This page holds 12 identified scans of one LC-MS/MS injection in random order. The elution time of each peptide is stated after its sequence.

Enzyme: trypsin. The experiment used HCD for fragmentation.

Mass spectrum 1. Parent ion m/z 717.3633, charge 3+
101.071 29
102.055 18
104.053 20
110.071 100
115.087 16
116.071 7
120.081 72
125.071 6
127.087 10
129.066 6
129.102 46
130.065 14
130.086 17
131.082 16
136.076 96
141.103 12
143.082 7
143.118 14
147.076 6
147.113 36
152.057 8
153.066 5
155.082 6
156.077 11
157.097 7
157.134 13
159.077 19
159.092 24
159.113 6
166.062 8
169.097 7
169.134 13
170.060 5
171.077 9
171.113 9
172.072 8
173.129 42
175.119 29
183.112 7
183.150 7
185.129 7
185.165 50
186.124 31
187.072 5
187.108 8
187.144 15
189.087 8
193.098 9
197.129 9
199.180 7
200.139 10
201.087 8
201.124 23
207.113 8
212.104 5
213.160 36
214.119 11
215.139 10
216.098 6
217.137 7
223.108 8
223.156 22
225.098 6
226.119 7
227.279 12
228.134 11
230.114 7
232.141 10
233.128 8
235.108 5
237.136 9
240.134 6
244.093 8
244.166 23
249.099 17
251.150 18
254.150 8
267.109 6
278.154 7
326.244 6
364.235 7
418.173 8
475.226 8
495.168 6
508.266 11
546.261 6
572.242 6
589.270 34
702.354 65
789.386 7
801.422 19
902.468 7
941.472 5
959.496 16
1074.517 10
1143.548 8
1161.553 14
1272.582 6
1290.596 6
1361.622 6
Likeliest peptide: LVLSAASFAESDGTVINNEGR
Certainty: very strong
Labelled peaks: 175.12 (y1), 232.14 (y2), 475.23 (y4), 589.27 (y5), 702.35 (y6), 801.42 (y7), 902.47 (y8), 959.50 (y9), 1074.52 (y10), 1161.55 (y11), 1290.60 (y12), 1361.62 (y13), 213.16 (b2), 326.24 (b3), 572.24 (y5-NH3), 1143.55 (y11-H2O), 1272.58 (y12-H2O), 185.17 (a2), 212.10 (int(SAA-H2O)), 230.11 (int(SAA)), 102.06 (immonium E), 120.08 (immonium F)
RT (min): 54.2

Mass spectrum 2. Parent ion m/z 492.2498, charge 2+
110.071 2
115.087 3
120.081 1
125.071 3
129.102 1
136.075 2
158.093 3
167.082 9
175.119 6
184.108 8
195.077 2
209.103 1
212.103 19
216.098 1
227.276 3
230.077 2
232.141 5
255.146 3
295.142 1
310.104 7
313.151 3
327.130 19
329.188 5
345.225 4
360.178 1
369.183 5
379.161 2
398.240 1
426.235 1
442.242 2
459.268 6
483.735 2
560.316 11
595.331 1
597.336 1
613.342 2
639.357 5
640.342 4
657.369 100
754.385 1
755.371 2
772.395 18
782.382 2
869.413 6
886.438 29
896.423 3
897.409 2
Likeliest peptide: PNDPTNLGR
Certainty: very strong
Labelled peaks: 175.12 (y1), 232.14 (y2), 345.23 (y3), 459.27 (y4), 560.32 (y5), 657.37 (y6), 329.19 (y6 2+), 772.40 (y7), 886.44 (y8), 212.10 (b2), 327.13 (b3), 158.09 (y1-NH3), 442.24 (y4-NH3), 639.36 (y6-H2O), 640.34 (y6-NH3), 754.39 (y7-H2O), 755.37 (y7-NH3), 869.41 (y8-NH3), 195.08 (b2-NH3), 310.10 (b3-NH3), 184.11 (a2), 483.74 (precursor-NH3 2+), 216.10 (int(TN)), 230.08 (int(ND)), 295.14 (int(PTN-H2O)), 313.15 (int(PTN)), 426.24 (int(PTNL))
RT (min): 47.9

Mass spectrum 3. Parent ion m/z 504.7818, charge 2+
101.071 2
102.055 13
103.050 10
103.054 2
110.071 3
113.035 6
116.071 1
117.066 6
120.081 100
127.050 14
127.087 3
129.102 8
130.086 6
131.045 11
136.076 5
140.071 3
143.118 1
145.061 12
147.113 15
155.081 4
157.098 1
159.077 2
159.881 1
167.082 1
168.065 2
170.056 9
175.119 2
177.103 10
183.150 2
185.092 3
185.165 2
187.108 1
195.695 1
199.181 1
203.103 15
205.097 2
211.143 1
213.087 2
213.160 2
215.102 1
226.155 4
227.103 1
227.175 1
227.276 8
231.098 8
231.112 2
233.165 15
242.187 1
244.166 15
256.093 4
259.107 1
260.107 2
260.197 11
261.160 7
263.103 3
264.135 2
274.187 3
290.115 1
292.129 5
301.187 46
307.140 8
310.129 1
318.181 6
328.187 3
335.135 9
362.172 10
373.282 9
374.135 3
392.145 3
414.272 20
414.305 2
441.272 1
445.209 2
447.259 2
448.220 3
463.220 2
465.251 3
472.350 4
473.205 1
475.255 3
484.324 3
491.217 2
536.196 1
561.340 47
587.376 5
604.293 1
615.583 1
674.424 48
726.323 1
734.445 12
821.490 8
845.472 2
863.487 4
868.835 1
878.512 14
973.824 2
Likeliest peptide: (+43.01)-SGFIFIGPK
Certainty: strong
Labelled peaks: 147.11 (y1), 244.17 (y2), 301.19 (y3), 414.27 (y4), 561.34 (y5), 674.42 (y6), 821.49 (y7), 878.51 (y8), 131.05 (b1), 335.14 (b3), 448.22 (b4), 129.10 (y1-H2O), 130.09 (y1-NH3), 226.16 (y2-H2O), 170.06 (b2-H2O), 103.05 (a1), 307.14 (a3), 127.09 (int(GP-CO)), 155.08 (int(GP)), 177.10 (int(GF-CO)), 205.10 (int(GF)), 233.17 (int(FI-CO)), 261.16 (int(FI)), 318.18 (int(GFI)), 465.25 (int(GFIF)), 120.08 (immonium F)
RT (min): 62.8

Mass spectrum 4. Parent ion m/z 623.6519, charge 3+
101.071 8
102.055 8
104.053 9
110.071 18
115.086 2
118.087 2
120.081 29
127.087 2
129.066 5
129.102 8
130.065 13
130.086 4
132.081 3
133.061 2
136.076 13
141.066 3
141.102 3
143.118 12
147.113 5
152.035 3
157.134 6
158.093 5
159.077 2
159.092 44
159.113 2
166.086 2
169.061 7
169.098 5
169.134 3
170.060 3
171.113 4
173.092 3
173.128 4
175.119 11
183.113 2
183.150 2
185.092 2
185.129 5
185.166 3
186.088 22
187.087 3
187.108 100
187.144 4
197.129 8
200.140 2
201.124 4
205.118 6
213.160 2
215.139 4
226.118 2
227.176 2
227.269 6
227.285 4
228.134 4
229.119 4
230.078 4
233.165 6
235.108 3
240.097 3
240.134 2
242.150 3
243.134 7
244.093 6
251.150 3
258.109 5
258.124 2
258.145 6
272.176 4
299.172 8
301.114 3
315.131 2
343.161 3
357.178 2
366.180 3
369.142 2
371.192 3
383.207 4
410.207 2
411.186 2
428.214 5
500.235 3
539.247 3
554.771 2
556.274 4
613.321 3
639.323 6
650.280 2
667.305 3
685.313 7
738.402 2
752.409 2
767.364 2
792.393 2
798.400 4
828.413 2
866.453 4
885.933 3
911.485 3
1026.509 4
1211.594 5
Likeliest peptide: GQLEQEILDNAWLTAPA
Certainty: very strong
Labelled peaks: 187.11 (y2), 258.15 (y3), 186.09 (b2), 299.17 (b3), 428.21 (b4), 556.27 (b5), 685.31 (b6), 798.40 (b7), 911.49 (b8), 1026.51 (b9), 1211.59 (b11), 169.10 (y2-H2O), 240.13 (y3-H2O), 169.06 (b2-NH3), 410.21 (b4-H2O), 411.19 (b4-NH3), 539.25 (b5-NH3), 667.31 (b6-H2O), 158.09 (a2), 301.11 (int(DNA)), 343.16 (int(LDN)), 371.19 (int(QLE)), 500.24 (int(LEQE)), 101.07 (immonium Q), 102.06 (immonium E), 159.09 (immonium W)
RT (min): 79.6

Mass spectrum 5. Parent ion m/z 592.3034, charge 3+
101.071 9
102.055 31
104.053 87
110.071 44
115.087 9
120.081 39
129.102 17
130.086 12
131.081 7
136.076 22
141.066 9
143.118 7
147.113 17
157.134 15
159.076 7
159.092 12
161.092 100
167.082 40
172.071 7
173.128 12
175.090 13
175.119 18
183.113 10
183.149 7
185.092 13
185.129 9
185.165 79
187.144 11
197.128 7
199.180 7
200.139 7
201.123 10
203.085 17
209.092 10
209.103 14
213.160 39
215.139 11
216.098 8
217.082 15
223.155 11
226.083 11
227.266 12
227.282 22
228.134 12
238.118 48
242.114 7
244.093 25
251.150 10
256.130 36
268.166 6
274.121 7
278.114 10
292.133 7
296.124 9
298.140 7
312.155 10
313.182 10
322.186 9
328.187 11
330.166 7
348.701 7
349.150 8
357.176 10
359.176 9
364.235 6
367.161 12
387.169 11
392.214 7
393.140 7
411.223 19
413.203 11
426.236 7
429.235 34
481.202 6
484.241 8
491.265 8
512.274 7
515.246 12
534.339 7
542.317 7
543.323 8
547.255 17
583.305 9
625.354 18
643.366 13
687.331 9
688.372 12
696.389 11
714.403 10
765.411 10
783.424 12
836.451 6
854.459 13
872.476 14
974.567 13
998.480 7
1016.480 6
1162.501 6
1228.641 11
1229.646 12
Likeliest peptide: IVDTLTASALNEPSAMAA
Certainty: very strong
Labelled peaks: 161.09 (y2), 292.13 (y3), 547.26 (y6), 213.16 (b2), 328.19 (b3), 429.24 (b4), 542.32 (b5), 643.37 (b6), 714.40 (b7), 872.48 (b9), 1228.64 (b12), 274.12 (y3-H2O), 411.22 (b4-H2O), 625.35 (b6-H2O), 696.39 (b7-H2O), 783.42 (b8-H2O), 854.46 (b9-H2O), 185.17 (a2), 238.12 (int(PSA-H2O)), 256.13 (int(PSA)), 312.16 (int(DTL-H2O)), 330.17 (int(DTL)), 357.18 (int(LNE)), 387.17 (int(PSAM)), 102.06 (immonium E), 104.05 (immonium M), 1229.65 (b12 isotope)
RT (min): 58.2

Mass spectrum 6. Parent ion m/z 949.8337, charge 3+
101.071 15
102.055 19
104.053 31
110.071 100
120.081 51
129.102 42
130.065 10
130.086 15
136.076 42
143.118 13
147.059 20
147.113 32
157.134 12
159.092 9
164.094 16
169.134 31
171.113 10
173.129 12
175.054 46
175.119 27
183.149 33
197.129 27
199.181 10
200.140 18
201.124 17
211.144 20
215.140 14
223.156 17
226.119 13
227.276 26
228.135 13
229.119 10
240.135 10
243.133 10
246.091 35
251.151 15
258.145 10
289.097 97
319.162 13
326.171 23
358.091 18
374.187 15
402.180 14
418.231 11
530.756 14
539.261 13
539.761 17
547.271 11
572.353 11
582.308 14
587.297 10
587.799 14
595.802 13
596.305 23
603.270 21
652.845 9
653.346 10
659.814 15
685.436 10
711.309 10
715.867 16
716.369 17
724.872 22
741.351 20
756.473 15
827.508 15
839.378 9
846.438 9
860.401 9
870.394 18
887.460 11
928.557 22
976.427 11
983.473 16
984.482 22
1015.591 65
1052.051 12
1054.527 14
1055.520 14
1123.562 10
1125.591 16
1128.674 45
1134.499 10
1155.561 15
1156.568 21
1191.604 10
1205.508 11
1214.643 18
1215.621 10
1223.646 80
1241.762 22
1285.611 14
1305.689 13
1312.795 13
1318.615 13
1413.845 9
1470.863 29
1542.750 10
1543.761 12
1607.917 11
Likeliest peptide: (+43.01)-MNIPVFHDDQHGTAIISTAAILNGLR
Certainty: strong
Labelled peaks: 175.12 (y1), 572.35 (y5), 685.44 (y6), 756.47 (y7), 827.51 (y8), 928.56 (y9), 1015.59 (y10), 1128.67 (y11), 1241.76 (y12), 1312.80 (y13), 1413.85 (y14), 1470.86 (y15), 1607.92 (y16), 1052.05 (y20 2+), 1125.59 (y21 2+), 1223.65 (y23 2+), 175.05 (b1), 289.10 (b2), 402.18 (b3), 860.40 (b15 2+), 1214.64 (y23-H2O 2+), 147.06 (a1), 374.19 (a3), 143.12 (int(GL-CO)), 169.13 (int(PV-CO)), 171.11 (int(GL)), 173.13 (int(IS-CO)), 183.15 (int(IP-CO)), 197.13 (int(PV)), 200.14 (int(NI-CO)), 201.12 (int(IS)), 211.14 (int(IP)), 228.14 (int(NI)), 711.31 (int(PVFHDD)), 101.07 (immonium Q), 104.05 (immonium M), 110.07 (immonium H), 120.08 (immonium F)
RT (min): 77.1

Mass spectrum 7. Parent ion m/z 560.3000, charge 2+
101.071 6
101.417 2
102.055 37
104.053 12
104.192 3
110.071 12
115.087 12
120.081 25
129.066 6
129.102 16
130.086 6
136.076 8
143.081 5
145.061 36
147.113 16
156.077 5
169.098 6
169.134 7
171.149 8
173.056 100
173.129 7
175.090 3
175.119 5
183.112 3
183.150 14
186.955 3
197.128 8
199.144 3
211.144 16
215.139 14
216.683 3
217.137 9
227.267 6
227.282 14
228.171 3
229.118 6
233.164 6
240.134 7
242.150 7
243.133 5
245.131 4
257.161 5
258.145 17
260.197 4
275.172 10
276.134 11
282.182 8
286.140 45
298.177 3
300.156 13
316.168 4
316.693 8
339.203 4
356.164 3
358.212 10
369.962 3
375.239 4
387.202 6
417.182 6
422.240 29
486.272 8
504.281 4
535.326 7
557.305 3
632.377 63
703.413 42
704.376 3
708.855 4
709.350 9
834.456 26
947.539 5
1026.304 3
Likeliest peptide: (+43.01)-EIMAPLFQK
Certainty: strong
Labelled peaks: 147.11 (y1), 275.17 (y2), 422.24 (y3), 535.33 (y4), 632.38 (y5), 316.69 (y5 2+), 703.41 (y6), 834.46 (y7), 947.54 (y8), 173.06 (b1), 286.14 (b2), 417.18 (b3), 129.10 (y1-H2O), 130.09 (y1-NH3), 257.16 (y2-H2O), 145.06 (a1), 258.15 (a2), 169.10 (int(AP)), 183.15 (int(PL-CO)), 211.14 (int(PL)), 217.14 (int(IM-CO)), 245.13 (int(IM)), 276.13 (int(FQ)), 282.18 (int(APL)), 316.17 (int(IMA)), 358.21 (int(PLF)), 486.27 (int(PLFQ)), 101.07 (immonium Q), 102.06 (immonium E), 104.05 (immonium M), 120.08 (immonium F)
RT (min): 67.0

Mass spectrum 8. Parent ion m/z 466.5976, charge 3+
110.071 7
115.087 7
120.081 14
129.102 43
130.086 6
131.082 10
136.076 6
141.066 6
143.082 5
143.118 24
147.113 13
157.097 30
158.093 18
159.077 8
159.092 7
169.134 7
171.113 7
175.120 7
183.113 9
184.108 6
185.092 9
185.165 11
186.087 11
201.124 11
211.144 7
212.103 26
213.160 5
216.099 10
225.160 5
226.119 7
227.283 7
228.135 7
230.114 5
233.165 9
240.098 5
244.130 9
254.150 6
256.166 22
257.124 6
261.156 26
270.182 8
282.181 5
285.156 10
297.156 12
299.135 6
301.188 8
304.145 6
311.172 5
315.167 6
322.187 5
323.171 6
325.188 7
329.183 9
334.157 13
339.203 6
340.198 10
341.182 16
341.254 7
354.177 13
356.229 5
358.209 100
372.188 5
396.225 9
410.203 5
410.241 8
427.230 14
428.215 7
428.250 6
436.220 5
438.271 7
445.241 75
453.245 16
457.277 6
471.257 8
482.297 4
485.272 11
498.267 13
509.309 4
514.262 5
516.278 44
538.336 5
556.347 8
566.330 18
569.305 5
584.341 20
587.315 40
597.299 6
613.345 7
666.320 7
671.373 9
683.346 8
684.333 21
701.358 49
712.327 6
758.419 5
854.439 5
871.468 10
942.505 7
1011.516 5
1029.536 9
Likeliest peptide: VGVLSAGINAASPNK
Certainty: very strong
Labelled peaks: 147.11 (y1), 261.16 (y2), 131.08 (y2 2+), 358.21 (y3), 445.24 (y4), 516.28 (y5), 587.32 (y6), 701.36 (y7), 871.47 (y9), 942.51 (y10), 1029.54 (y11), 157.10 (b2), 256.17 (b3), 584.34 (b7), 130.09 (y1-NH3), 244.13 (y2-NH3), 340.20 (y3-H2O), 341.18 (y3-NH3), 427.23 (y4-H2O), 428.22 (y4-NH3), 498.27 (y5-H2O), 569.31 (y6-H2O), 285.16 (y6-H2O 2+), 683.35 (y7-H2O), 684.33 (y7-NH3), 854.44 (y9-NH3), 1011.52 (y11-H2O), 438.27 (b5-H2O), 509.31 (b6-H2O), 566.33 (b7-H2O), 129.10 (a2), 556.35 (a7), 115.09 (int(AA-CO)), 141.07 (int(SA-H2O)), 143.08 (int(AA)), 143.12 (int(GI-CO)), 158.09 (int(NA-CO)), 159.08 (int(SA)), 171.11 (int(GI)), 183.11 (int(LS-H2O)), 184.11 (int(PN-CO)), 185.09 (int(SP)), 185.17 (int(VL-CO)), 186.09 (int(NA)), 201.12 (int(LS)), 212.10 (int(PN)), 213.16 (int(VL)), 216.10 (int(SAG)), 228.14 (int(IN)), 230.11 (int(AAS)), 257.12 (int(NAA)), 270.18 (int(GVL)), 299.14 (int(SPN)), 329.18 (int(LSAG))
RT (min): 30.3

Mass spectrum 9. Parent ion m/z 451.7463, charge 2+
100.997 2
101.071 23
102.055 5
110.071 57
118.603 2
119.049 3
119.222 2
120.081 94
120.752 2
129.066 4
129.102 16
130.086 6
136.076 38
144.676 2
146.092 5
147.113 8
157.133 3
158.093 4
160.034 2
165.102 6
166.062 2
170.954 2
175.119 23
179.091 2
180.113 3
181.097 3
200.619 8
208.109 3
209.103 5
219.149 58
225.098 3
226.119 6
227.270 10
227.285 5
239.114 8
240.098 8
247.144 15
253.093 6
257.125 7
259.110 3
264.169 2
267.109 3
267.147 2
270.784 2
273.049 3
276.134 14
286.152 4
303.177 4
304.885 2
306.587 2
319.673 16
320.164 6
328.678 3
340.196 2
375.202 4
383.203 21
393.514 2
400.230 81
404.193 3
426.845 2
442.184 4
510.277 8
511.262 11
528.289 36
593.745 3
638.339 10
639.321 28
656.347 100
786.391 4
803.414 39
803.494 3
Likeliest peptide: VFQQPQR
Certainty: very strong
Labelled peaks: 175.12 (y1), 303.18 (y2), 400.23 (y3), 528.29 (y4), 656.35 (y5), 328.68 (y5 2+), 803.41 (y6), 247.14 (b2), 375.20 (b3), 158.09 (y1-NH3), 286.15 (y2-NH3), 383.20 (y3-NH3), 510.28 (y4-H2O), 511.26 (y4-NH3), 639.32 (y5-NH3), 320.16 (y5-NH3 2+), 786.39 (y6-NH3), 219.15 (a2), 226.12 (int(QP)), 257.13 (int(QQ)), 276.13 (int(FQ)), 404.19 (int(FQQ)), 101.07 (immonium Q), 120.08 (immonium F)
RT (min): 7.9

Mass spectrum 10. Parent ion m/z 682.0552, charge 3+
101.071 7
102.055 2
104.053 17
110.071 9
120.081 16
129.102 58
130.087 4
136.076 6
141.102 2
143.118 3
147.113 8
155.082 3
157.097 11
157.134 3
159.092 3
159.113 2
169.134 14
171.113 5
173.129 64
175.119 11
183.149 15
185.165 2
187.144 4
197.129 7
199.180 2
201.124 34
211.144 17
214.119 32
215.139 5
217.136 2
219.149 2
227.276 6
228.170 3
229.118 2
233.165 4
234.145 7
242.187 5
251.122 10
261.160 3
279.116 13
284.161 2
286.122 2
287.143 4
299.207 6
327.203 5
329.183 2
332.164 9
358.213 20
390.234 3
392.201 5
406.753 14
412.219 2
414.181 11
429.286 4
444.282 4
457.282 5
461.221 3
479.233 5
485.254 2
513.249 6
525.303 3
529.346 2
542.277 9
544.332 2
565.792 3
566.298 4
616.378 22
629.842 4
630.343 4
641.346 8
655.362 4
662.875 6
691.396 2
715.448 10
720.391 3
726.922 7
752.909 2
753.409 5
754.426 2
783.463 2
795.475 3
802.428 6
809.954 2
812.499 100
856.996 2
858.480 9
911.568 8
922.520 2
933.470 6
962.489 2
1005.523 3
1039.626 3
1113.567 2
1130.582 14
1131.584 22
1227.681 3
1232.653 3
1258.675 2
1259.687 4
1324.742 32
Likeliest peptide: SLMFLKPGMQVPVSQLIR
Certainty: very strong
Labelled peaks: 175.12 (y1), 529.35 (y4), 616.38 (y5), 715.45 (y6), 812.50 (y7), 406.75 (y7 2+), 911.57 (y8), 1039.63 (y9), 1227.68 (y11), 1324.74 (y12), 662.88 (y12 2+), 726.92 (y13 2+), 783.46 (y14 2+), 857.00 (y15 2+), 922.52 (y16 2+), 201.12 (b2), 332.16 (b3), 479.23 (b4), 1005.52 (b9), 1232.65 (b11), 795.48 (y7-NH3), 461.22 (b4-H2O), 173.13 (a2), 155.08 (int(PG)), 169.13 (int(VP-CO)), 197.13 (int(VP)), 233.17 (int(FL-CO)), 242.19 (int(LK)), 251.12 (int(MF-CO)), 261.16 (int(FL)), 279.12 (int(MF)), 284.16 (int(PVS)), 286.12 (int(PGM)), 329.18 (int(SQL)), 392.20 (int(LMF)), 412.22 (int(PVSQ)), 414.18 (int(PGMQ)), 513.25 (int(PGMQV)), 525.30 (int(PVSQL)), 101.07 (immonium Q), 104.05 (immonium M), 120.08 (immonium F)
RT (min): 64.9

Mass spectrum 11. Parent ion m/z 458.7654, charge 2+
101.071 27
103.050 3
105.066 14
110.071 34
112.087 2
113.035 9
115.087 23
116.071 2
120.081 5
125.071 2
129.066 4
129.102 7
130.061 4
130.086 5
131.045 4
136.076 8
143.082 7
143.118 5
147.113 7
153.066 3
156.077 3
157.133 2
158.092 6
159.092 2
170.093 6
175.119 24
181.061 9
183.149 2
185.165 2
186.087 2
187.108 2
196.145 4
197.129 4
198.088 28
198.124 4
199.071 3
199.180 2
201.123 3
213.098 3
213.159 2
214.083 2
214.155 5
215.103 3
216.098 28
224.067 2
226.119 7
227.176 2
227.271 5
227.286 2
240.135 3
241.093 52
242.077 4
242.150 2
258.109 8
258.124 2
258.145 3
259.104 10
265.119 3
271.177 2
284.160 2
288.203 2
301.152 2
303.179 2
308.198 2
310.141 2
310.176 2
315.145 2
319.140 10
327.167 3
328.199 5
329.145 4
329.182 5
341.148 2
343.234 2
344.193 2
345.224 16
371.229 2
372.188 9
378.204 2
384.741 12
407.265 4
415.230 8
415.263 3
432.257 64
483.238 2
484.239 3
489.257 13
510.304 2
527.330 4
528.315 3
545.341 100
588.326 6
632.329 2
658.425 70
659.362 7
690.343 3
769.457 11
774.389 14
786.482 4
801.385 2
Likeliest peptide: (+43.01)-SQILSGIR
Certainty: strong
Labelled peaks: 175.12 (y1), 288.20 (y2), 345.22 (y3), 432.26 (y4), 545.34 (y5), 658.43 (y6), 786.48 (y7), 131.05 (b1), 259.10 (b2), 372.19 (b3), 158.09 (y1-NH3), 271.18 (y2-NH3), 328.20 (y3-NH3), 415.23 (y4-NH3), 527.33 (y5-H2O), 528.32 (y5-NH3), 769.46 (y7-NH3), 384.74 (y7-H2O 2+), 241.09 (b2-H2O), 242.08 (b2-NH3), 103.05 (a1), 344.19 (a3), 199.18 (int(IL-CO)), 201.12 (int(LS)), 214.16 (int(QI-CO)), 227.18 (int(IL)), 240.14 (int(LSG-H2O)), 242.15 (int(QI)), 258.15 (int(LSG)), 371.23 (int(ILSG)), 101.07 (immonium Q), 112.09 (immonium R-NH3)
RT (min): 42.0

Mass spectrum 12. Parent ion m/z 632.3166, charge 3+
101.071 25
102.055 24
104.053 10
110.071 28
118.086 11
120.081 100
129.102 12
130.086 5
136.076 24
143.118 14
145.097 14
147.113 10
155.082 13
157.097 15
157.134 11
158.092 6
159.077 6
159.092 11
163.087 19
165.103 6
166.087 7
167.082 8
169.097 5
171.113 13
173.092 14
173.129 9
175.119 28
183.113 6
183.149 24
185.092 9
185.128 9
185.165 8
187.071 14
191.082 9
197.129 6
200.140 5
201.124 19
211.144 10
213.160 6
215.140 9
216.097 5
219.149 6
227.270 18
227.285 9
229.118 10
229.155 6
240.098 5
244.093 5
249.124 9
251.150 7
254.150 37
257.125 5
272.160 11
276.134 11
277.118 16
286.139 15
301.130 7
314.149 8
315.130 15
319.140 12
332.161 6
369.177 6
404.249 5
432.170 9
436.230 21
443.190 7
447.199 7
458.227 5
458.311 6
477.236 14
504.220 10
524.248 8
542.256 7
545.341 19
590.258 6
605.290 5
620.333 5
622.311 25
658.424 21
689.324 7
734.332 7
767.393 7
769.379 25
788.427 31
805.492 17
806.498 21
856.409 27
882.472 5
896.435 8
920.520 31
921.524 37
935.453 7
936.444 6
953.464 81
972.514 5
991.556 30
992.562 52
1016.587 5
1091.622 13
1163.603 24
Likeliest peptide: (+43.01)-FQQGEVPLPSFWGGFR
Certainty: strong
Labelled peaks: 175.12 (y1), 436.23 (y4), 622.31 (y5), 769.38 (y6), 856.41 (y7), 953.46 (y8), 477.24 (y8 2+), 1163.60 (y10), 191.08 (b1), 319.14 (b2), 447.20 (b3), 504.22 (b4), 158.09 (y1-NH3), 935.45 (y8-H2O), 936.44 (y8-NH3), 301.13 (b2-H2O), 163.09 (a1), 286.14 (int(GEV)), 314.15 (int(QQG)), 315.13 (int(QGE)), 332.16 (int(PSF)), 443.19 (int(QQGE)), 101.07 (immonium Q), 102.06 (immonium E), 120.08 (immonium F), 159.09 (immonium W)
RT (min): 85.0